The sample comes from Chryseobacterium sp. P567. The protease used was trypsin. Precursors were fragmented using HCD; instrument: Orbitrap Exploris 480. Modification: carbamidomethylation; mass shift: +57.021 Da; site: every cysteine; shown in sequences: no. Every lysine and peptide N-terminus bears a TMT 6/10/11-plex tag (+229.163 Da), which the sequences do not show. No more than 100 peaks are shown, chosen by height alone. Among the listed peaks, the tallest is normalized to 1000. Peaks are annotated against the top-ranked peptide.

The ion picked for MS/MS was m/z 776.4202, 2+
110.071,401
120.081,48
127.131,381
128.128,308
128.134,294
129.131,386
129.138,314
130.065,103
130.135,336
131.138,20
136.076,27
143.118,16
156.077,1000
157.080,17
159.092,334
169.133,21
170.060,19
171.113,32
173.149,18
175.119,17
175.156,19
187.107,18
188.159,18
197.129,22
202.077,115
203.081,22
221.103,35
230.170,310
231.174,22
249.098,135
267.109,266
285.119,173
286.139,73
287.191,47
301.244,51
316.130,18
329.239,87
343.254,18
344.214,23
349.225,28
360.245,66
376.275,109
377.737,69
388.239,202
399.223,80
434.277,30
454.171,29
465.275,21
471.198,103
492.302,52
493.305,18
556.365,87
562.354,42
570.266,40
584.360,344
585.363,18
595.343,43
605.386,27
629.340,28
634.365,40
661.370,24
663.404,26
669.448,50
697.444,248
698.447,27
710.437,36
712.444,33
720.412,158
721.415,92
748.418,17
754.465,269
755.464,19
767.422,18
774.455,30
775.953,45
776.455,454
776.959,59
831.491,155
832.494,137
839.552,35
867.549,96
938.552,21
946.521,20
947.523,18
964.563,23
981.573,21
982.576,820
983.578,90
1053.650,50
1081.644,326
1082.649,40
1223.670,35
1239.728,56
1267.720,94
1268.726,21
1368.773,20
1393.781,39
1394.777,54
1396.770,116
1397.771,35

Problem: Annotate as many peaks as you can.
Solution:
y1	156.077
y2	285.119
y3	471.198
y4	570.266
b1	287.191
b2	388.239
b4	584.360
b5	697.444
b6	754.465
b7	867.549
b8	982.576
b9	1081.644
b10	1267.720
b11	1396.770
y2-H2O	267.109
b8-H2O	964.563
a2	360.245
a4	556.365
a5	669.448
a7	839.552
a9	1053.650
a10	1239.728
a11	1368.773
prec-H2O(2+)	767.422
int. LG-CO	143.118
int. PV-CO	169.133
int. LG	171.113
int. PV	197.129
int. GLD	286.139
int. WE	316.130
int. LGLD	399.223
int. PVLGLD	595.343
imm(H)	110.071
imm(W)	159.092
intact tag	230.170
reporter	127.131
reporter	128.128
reporter	128.134
reporter	129.131
reporter	129.138
reporter	130.135
reporter	131.138
y1 M+1	157.080
intact tag M+1	231.174
b4 M+1	585.363
b5 M+1	698.447
b6 M+1	755.464
b8 M+1	983.578
b9 M+1	1082.649
b10 M+1	1268.726
b11 M+1	1397.771

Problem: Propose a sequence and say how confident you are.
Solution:
* GTPVLGLDVWEH (0.99)

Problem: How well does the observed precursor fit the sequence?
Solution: The theoretical value, m/z 776.4221, yields a relative error of -2.4 ppm.

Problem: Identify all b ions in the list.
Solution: b1, b2, b4, b5, b6, b7, b8, b9, b10 and b11.

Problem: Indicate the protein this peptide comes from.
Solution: Superoxide dismutase (EG352_16300, A0A1Z3W6V1, Chryseobacterium indologenes), residues 155 to 166 (shared; other genes: 4).